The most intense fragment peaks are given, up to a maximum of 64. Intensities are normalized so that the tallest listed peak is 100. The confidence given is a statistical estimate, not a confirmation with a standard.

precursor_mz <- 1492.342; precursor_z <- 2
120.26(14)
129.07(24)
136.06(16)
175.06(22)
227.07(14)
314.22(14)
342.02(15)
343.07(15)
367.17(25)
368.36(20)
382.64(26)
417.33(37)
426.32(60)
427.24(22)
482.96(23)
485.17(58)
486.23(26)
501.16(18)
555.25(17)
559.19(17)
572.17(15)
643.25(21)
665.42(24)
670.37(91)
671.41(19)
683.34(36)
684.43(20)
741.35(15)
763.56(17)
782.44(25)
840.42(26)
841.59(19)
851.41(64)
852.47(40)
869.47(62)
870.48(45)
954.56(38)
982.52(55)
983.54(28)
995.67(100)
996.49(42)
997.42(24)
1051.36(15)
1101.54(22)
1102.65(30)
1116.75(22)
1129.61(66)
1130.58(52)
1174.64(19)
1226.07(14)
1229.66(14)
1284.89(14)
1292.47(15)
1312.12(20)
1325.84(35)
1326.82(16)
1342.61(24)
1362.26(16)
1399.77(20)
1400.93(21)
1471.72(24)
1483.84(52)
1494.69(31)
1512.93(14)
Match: GLVREDAVLYLLEIPKGETVTILAQSR
Certainty: 0.99
Competing matches: none
Modifications: none
Monoisotopic mass: 2982.6754 Da
Matched intensity: 27%
Cleavages seen: 12 of 26
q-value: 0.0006
Protein match: Tight junction protein 2 (Tjp2, Q9Z0U1)
Taxon: Mus musculus
Assigned peaks:
ion	m/z
imm Y	136.06
y1	175.06
b4	426.32
b4+i	427.24
b5	555.25
b6	670.37
b6+i	671.41
b7	741.35
b8	840.42
b10	1116.75
y11	1174.64
b11	1229.66
b12-17	1325.84
b12-17+i	1326.82
b12	1342.61
y13	1399.77
y13+i	1400.93
b13	1471.72
y14	1512.93

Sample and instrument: The sample was sourced from Mus musculus. Sample conditions: strain: TX1072 female embryonic stem cell line or derived clone; material: embryonic stem cell nuclear extract; extract: anti-FLAG immunoprecipitation, on-bead digest. The digestion used trypsin. Instrument = Orbitrap Fusion; fragmentation = HCD. The fragment scans are low resolution (about ±0.5 m/z).